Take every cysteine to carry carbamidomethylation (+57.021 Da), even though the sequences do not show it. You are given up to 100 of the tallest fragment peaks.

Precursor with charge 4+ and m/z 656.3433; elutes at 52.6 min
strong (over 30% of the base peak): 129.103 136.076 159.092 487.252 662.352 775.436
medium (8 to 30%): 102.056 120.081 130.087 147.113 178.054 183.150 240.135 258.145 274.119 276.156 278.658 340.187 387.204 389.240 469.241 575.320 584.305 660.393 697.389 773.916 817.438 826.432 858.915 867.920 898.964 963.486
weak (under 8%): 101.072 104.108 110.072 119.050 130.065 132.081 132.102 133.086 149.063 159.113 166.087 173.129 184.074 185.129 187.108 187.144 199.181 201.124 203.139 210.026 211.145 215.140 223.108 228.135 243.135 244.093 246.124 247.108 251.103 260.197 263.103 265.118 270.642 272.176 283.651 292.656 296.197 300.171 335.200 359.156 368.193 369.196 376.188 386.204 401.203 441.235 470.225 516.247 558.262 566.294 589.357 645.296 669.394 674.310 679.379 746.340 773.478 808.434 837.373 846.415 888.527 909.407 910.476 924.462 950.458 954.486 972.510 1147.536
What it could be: {"KEQTPIEYSGGRTADTIISWLEK": 0.98}
Modified residues: none
Calculated monoisotopic mass: 2621.3337 Da
Residues whose order the peaks leave open: K1-E2, G10-T16
Annotated peaks:
101.072 imm. Q
102.056 imm. E
129.103 y1-H2O
130.087 y1-NH3
136.076 imm. Y
147.113 y1
159.092 imm. W
173.129 internal-IS-CO
183.150 internal-PI-CO
187.144 internal-TI-CO
201.124 internal-IS
211.145 internal-PI
215.140 internal-TI
223.108 internal-YS-CO
240.135 b2-H2O
243.135 internal-IE
246.124 internal-SW-CO
251.103 internal-YS
258.145 b2
272.176 internal-WL-CO
274.119 internal-SW
276.156 y2
283.651 b5-H2O²⁺
292.656 b5²⁺
300.171 internal-WL
340.187 internal-PIE
359.156 internal-EQT
368.193 b3-H2O
369.196 internal-ISW-H2O
386.204 b3
387.204 internal-ISW
389.240 y3
401.203 internal-ADTI
441.235 internal-TPIE
469.241 b4-H2O
470.225 b4-NH3
487.252 b4
516.247 internal-SWLE
566.294 b5-H2O
575.320 y4
584.305 b5
662.352 y5
669.394 a6
679.379 b6-H2O
697.389 b6
773.916 y14²⁺
775.436 y6
817.438 y15²⁺
826.432 b7
858.915 b16-H2O²⁺
867.920 b16²⁺
888.527 y7
898.964 y16²⁺
924.462 b17²⁺
954.486 y17-H2O²⁺
963.486 y17²⁺

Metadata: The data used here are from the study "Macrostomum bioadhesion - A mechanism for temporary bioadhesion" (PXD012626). Taxonomy: Macrostomum lignano. Sample conditions: strain: DV1; material: tail tissue; extract: deglycosylated. Cleavage enzyme: Lys-N. The peptide ions were fragmented by HCD; the mass spectrometer was Q Exactive.